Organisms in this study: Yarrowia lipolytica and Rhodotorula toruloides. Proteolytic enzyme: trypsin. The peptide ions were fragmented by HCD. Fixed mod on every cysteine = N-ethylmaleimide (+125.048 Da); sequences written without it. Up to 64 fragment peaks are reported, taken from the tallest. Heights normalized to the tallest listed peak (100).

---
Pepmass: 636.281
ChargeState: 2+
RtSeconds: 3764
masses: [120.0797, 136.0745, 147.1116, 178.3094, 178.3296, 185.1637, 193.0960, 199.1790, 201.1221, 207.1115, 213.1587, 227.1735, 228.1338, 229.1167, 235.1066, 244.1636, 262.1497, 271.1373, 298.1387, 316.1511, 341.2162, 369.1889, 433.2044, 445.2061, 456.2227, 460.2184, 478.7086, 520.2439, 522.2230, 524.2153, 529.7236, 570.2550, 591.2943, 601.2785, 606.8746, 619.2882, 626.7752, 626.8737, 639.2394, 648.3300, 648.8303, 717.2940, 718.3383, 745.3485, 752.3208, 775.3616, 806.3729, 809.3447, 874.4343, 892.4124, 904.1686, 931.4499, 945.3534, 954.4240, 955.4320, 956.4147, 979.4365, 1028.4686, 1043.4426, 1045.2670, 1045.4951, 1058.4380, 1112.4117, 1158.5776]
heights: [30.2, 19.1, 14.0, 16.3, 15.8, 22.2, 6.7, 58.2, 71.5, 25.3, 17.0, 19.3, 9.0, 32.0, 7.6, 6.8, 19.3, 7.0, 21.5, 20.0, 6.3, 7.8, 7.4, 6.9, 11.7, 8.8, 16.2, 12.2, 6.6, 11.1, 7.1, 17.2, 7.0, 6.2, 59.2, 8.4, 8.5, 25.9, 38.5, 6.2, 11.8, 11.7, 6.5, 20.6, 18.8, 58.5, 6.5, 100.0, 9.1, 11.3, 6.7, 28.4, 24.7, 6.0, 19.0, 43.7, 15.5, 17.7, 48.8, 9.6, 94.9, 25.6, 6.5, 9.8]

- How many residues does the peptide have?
  11 amino acid residues.

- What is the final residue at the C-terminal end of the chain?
  That is arginine (R).

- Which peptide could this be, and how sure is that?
  - DLSFGIDM[Oxidation]DSR: 99%

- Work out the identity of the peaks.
  y2 262.15 | y4 524.22 | y5 639.24 | y6 752.32 | y7 809.34 | y8 956.41 | y8^2+ 478.71 | y9 1043.44 | y9^2+ 522.22 | b2 229.12 | b3 316.15 | b5 520.24 | y7-64 745.35 | y8-64 892.41 | y10-17^2+ 570.26 | b3-18 298.14 | b4-18 445.21 | a2 201.12 | internal FGID 433.20 | imm. F 120.08
Looks chimeric with: LLNGVGTELCK, 2+, precursor 636.34. Ions: y1 147.11 | b2 227.17 | b3 341.22 | y5 718.34 | y6 775.36 | y7 874.43 | y8 931.45 | y9 1045.50 | y10 1158.58